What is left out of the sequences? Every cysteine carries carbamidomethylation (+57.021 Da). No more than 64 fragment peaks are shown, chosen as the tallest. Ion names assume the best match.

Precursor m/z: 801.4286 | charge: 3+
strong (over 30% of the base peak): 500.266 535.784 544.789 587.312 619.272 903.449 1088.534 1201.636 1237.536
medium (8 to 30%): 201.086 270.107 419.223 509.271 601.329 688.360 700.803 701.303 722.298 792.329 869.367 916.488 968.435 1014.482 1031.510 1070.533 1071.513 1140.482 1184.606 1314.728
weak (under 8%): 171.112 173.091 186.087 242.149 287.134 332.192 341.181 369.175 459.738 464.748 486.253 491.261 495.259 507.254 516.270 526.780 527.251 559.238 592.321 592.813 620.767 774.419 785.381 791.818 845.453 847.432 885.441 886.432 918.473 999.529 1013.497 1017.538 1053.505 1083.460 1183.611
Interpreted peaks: nothing assigned
What it could be: no reliable match

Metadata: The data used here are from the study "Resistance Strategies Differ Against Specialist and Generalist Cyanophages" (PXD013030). The sample: organism: Synechococcus; treatment: cyanophage infection. Proteolytic enzyme: trypsin. The measurements used Q Exactive as the mass spectrometer and HCD for fragmentation.